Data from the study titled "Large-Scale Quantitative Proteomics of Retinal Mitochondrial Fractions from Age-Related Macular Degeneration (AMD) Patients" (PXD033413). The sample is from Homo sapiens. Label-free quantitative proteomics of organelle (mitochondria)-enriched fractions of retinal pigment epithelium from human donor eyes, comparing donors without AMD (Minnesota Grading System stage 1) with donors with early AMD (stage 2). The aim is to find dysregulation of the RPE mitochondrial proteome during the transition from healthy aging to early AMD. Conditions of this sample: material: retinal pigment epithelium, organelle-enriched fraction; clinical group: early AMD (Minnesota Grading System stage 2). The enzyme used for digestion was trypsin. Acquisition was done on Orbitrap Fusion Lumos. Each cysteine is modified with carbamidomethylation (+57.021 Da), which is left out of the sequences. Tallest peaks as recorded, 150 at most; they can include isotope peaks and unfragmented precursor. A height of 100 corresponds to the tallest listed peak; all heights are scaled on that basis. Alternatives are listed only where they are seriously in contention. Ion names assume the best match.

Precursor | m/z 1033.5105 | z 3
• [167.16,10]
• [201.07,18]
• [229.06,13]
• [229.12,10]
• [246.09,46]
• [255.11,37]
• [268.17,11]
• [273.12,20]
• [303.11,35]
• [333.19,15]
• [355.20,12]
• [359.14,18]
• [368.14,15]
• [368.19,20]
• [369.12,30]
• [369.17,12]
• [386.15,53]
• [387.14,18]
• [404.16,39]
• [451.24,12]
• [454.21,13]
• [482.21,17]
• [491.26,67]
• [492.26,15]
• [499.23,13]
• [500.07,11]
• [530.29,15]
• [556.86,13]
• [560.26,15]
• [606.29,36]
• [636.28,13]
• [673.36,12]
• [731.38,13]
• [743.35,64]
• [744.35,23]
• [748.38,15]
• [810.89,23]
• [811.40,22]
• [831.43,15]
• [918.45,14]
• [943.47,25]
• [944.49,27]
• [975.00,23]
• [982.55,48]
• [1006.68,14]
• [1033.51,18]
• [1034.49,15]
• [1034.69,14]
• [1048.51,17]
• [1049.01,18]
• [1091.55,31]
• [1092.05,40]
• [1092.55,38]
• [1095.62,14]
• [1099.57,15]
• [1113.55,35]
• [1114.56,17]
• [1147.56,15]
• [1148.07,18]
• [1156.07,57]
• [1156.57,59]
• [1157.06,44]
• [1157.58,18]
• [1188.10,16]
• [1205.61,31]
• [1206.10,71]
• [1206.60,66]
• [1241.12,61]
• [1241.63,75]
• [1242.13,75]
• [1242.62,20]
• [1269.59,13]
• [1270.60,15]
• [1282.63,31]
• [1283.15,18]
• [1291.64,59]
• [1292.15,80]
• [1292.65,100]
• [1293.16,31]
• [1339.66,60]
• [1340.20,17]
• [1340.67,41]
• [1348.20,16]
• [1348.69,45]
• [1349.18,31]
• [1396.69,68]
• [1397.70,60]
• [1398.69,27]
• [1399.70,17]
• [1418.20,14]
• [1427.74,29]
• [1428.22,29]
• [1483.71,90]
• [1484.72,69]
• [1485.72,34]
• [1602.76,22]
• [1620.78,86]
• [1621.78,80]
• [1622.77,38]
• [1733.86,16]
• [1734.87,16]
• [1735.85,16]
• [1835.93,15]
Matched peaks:
- y2 +WK, 333.19
- y4 +GT, 491.26
- y5 +D, 606.29
- y6 +H, 743.35
- y8 +SI, 943.47
- y10 +GL, 1113.55
- y12 +PE, 1339.66
- y13 +G, 1396.69
- y14 +S, 1483.71
- y15 +H, 1620.78
- y15(2+), 810.89
- y16 +I, 1733.86
- y20(2+), 1091.55
- y21(2+) +E, 1156.07
- y22(2+) +V, 1205.61
- y23(2+) +A, 1241.12
- y24(2+) +T, 1291.64
- y25(2+) +L, 1348.20
- b2 +MN, 246.09
- b3 +G, 303.11
- b4 +T, 404.16
- y15-H2O, 1602.76
- y21-NH3(2+), 1147.56
- y24-H2O(2+), 1282.63
- b2-NH3, 229.06
- b4-H2O, 386.15
- b4-NH3, 387.14
- b5-H2O, 499.23
- p(3+), 1033.51
- internal VE, 229.12
- internal NGT-H2O, 255.11
- internal NGT, 273.12
- y4 13C, 492.26
- y15(2+) 13C, 811.40
- y20(2+) 13C, 1092.05
- y20(2+) 13C2, 1092.55
- y10 13C, 1114.56
- y21-NH3(2+) 13C, 1148.07
- y21(2+) 13C, 1156.57
- y22(2+) 13C, 1206.10
- y22(2+) 13C2, 1206.60
- y23(2+) 13C, 1241.63
- y23(2+) 13C2, 1242.13
- y23(2+) 13C3, 1242.62
- y24(2+) 13C, 1292.15
- y24(2+) 13C2, 1292.65
- y24(2+) 13C3, 1293.16
- y12 13C, 1340.67
- y25(2+) 13C, 1348.69
- y13 13C, 1397.70
- y13 13C2, 1398.69
- y13 13C3, 1399.70
- y14 13C, 1484.72
- y14 13C2, 1485.72
- y15 13C, 1621.78
- y15 13C2, 1622.77
- y16 13C, 1734.87
Candidates:
1. MNGTLTAVESFLTIHSGPEGLSIHDGTWK | 0.99
Theoretical neutral mass: 3097.5179 Da
Error: -2.6 ppm
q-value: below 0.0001
Species: Homo sapiens
Measured neutral mass: 3097.510 Da